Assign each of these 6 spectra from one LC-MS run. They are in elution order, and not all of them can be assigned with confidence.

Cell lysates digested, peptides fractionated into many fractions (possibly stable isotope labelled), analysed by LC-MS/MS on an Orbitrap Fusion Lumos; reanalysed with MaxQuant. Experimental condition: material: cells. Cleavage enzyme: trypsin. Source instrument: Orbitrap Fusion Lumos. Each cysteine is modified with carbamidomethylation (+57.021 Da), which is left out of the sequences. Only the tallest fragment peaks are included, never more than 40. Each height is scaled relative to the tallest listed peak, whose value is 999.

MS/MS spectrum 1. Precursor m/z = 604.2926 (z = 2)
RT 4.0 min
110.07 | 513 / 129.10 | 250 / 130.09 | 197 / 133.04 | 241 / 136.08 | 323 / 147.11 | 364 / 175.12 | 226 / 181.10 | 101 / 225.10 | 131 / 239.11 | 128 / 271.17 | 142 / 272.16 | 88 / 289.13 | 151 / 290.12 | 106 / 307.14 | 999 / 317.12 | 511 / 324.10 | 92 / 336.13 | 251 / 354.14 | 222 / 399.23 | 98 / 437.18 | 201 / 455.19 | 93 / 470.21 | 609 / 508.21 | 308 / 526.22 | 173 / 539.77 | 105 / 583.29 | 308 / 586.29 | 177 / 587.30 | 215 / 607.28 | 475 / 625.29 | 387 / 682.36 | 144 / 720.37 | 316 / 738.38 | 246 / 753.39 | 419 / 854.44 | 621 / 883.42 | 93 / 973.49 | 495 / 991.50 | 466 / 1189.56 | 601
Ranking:
- ESHTAVIYCK (99%)
Modified residues: only the fixed ones; Precursor error: +0.3 ppm; Explained intensity: 81%; Bond coverage: 9 of 9; Residues the ladder does not order: none
Ions assigned: y1 (147.11), y2 (307.14), y3 (470.21), y4 (583.29), y5 (682.36), y6 (753.39), y7 (854.44), y8 (991.50), y9(2+) (539.77), b3 (354.14), b4 (455.19), b5 (526.22), b6 (625.29), b7 (738.38), y1-H2O (129.10), y1-NH3 (130.09), y2-H2O (289.13), y2-NH3 (290.12), y8-H2O (973.49), b3-H2O (336.13), b4-H2O (437.18), b5-H2O (508.21), b6-H2O (607.28), b7-H2O (720.37), internal SH (225.10), internal HT (239.11), internal TAV (272.16), internal YC (324.10), Imm-H (110.07), Imm-C(cam) (133.04), Imm-Y (136.08)

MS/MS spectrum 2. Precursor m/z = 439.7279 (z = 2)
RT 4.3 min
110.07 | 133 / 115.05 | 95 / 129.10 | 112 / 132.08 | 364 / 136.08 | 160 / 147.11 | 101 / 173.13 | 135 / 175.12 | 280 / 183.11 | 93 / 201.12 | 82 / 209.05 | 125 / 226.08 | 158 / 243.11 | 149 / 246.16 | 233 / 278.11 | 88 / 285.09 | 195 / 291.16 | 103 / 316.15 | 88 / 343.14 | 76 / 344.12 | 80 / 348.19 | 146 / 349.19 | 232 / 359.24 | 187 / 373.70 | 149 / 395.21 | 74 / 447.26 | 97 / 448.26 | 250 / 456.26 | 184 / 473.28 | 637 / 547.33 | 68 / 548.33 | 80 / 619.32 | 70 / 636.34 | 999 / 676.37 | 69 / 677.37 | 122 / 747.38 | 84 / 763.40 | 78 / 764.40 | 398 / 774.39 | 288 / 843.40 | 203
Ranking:
- NQYNLAR (99%)
Modified residues: none; Precursor error: +0.7 ppm; Explained intensity: 50%; Bond coverage: 6 of 6; Residues the ladder does not order: none
Ions assigned: y1 (175.12), y2 (246.16), y3 (359.24), y4 (473.28), y5 (636.34), y6 (764.40), b2 (243.11), y4-NH3 (456.26), y5-NH3 (619.32), y6-NH3 (747.38), b2-NH3 (226.08), internal YN (278.11), Imm-Y (136.08)

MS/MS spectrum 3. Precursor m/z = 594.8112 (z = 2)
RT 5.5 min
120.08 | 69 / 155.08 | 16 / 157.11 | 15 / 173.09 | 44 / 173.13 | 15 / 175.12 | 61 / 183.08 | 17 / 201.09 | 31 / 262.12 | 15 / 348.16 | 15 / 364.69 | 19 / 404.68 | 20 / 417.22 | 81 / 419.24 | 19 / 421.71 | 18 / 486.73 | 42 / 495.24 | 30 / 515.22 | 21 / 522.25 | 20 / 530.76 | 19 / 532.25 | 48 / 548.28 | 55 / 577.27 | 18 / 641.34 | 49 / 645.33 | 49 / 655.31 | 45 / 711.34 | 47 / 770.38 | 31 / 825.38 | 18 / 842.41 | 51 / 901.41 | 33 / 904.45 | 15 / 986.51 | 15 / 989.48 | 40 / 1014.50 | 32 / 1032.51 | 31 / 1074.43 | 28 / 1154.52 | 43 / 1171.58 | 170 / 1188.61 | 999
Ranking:
- RQDLQEMLR (90%)
Modified residues: none; Precursor error: -0.2 ppm; Explained intensity: 56%; Bond coverage: 6 of 8; Residues the ladder does not order: D3-Q5
Ions assigned: y1 (175.12), y3 (419.24), y4 (548.28), y7 (904.45), y8 (1032.51), b5 (641.34), b6 (770.38), b7 (901.41), b8 (1014.50), y1-H2O (157.11), a8 (986.51), p (1188.61)

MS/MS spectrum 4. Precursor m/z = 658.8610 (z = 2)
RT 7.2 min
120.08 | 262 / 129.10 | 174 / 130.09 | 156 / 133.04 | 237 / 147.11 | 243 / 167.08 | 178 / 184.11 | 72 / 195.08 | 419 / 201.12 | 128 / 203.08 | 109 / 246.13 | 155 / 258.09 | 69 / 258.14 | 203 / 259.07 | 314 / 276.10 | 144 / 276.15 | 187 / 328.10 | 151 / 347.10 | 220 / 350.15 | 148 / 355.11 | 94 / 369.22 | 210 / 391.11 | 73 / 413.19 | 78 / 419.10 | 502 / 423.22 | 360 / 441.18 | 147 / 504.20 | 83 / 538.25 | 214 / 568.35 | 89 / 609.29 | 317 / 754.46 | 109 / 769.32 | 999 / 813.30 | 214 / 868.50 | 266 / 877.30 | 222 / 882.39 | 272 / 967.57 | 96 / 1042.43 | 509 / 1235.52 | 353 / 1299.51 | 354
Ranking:
- MAFVNSVAKPPR (90%)
Modified residues: none; Precursor error: +0.3 ppm; Explained intensity: 14%; Bond coverage: 6 of 11; Residues the ladder does not order: M1-A2, S6-V7, A8-K9, P10-R12
Ions assigned: y3 (369.22), y5 (568.35), y7 (754.46), y8 (868.50), y9 (967.57), b2 (203.08), b3 (350.15), Imm-F (120.08)

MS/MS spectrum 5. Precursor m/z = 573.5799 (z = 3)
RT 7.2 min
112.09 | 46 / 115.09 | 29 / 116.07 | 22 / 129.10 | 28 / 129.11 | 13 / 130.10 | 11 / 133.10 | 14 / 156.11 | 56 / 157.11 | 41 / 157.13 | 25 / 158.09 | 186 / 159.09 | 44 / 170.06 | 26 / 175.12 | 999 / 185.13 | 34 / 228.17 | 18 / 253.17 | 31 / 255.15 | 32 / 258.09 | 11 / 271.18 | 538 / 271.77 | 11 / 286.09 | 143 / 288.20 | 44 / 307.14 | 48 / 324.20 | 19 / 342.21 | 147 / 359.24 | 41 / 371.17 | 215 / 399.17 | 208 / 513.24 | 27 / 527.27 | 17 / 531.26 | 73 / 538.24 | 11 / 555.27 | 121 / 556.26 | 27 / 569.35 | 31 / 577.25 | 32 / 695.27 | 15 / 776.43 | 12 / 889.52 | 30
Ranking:
- WLGDTEANHCLDCK (60%)
Ions assigned: y2 (307.14), y5 (695.27), y1-H2O (129.10), Imm-W (159.09)

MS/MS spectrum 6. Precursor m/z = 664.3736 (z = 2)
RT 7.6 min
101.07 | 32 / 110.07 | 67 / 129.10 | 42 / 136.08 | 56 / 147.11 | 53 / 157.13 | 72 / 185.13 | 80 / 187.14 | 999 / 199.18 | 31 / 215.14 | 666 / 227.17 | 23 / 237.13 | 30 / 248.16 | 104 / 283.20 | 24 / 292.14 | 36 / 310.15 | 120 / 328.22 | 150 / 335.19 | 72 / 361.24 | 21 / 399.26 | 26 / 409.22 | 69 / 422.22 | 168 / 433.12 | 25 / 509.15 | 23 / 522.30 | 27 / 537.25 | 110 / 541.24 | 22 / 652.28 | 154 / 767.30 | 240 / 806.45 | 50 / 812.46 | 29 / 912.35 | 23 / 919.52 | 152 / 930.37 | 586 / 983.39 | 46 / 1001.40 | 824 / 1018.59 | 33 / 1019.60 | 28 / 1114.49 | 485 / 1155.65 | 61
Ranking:
- ATHVIMNSLITK (90%)
Modified residues: none; Precursor error: -0.2 ppm; Explained intensity: 14%; Bond coverage: 7 of 11; Residues the ladder does not order: A1-T2, M6-L9
Ions assigned: y1 (147.11), y2 (248.16), y3 (361.24), y7 (806.45), y8 (919.52), y9 (1018.59), y10 (1155.65), b3 (310.15), b4 (409.22), b5 (522.30), y1-H2O (129.10), b3-H2O (292.14), Imm-H (110.07)